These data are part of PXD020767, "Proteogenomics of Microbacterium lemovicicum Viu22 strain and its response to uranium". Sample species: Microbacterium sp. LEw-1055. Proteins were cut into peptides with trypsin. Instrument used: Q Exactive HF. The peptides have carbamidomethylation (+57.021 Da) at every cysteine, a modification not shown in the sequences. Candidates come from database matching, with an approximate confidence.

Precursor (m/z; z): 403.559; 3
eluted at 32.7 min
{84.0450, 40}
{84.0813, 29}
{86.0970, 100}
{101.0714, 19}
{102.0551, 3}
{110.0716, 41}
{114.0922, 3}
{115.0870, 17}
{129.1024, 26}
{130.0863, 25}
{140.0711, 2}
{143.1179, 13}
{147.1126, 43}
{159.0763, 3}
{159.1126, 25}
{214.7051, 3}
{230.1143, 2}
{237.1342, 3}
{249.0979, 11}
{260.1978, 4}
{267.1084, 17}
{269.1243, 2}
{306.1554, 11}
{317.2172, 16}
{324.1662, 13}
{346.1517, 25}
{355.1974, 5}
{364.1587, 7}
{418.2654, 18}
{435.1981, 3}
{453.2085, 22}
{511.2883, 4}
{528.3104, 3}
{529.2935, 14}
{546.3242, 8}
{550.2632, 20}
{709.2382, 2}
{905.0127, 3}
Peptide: SVHEPLQTGIK (0.99)
Mods: none | Formula: C53H89N15O17 | Monoisotopic mass: 1207.6561 Da | Backbone bonds with an ion: 8 of 10 | Residues whose order the peaks leave open: S1-H3
Ion assignments:
147.1126  y1
260.1978  y2
317.2172  y3
159.1126  y3^2
418.2654  y4
546.3242  y5
324.1662  b3
453.2085  b4
550.2632  b5
129.1024  y1-18
130.0863  y1-17
528.3104  y5-18
529.2935  y5-17
306.1554  b3-18
435.1981  b4-18
159.0763  internal TG
230.1143  internal QT
237.1342  internal VH
249.0979  internal HE-18
267.1084  internal HE
346.1517  internal HEP-18
364.1587  internal HEP
84.0450  immonium E-18
84.0813  immonium K-17
86.0970  immonium L/I
101.0714  immonium Q
102.0551  immonium E
110.0716  immonium H